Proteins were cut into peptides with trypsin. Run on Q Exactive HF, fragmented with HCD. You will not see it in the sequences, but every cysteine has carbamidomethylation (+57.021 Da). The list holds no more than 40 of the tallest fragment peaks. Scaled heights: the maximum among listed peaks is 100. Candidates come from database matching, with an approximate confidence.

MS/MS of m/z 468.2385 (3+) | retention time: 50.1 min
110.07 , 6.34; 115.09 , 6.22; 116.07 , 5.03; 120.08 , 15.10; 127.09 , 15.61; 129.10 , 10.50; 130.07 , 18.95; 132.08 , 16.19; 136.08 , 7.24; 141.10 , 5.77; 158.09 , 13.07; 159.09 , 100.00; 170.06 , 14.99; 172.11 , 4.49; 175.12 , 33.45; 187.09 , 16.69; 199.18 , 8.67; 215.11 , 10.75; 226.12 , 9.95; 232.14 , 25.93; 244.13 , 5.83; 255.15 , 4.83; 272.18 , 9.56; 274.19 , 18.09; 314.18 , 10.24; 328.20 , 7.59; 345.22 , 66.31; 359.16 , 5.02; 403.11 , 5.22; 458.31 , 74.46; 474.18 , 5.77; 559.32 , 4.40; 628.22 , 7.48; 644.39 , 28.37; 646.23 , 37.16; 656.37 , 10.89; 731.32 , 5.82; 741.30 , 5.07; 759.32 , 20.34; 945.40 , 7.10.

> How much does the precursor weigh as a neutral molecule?
1401.694 Da, obtained as 3 × (m/z − 1.00728).

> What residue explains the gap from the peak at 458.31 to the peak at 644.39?
The two peaks differ by 186.08; this matches tryptophan (W), residue mass 186.08.

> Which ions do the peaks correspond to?
175.12 [y1 +R], 232.14 [y2 +G], 345.22 [y3 +L], 458.31 [y4 +L], 644.39 [y5 +W], 244.13 [b2 +KD], 359.16 [b3 +D], 474.18 [b4 +D], 646.23 [b6 +GD], 759.32 [b7 +I], 945.40 [b8 +W], 158.09 [y1-NH3], 215.11 [y2-NH3], 328.20 [y3-NH3], 314.18 [y5-NH3++], 226.12 [b2-H2O], 628.22 [b6-H2O], 741.30 [b7-H2O], 731.32 [a7], 403.11 [internal DDDG], 159.09 [imm. W]

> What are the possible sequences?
{"KDDDGDIWLLGR": "almost certain"}

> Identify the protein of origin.
Acetyl-coenzyme A synthetase (acs, A0ABY6I953), residues 505 to 516.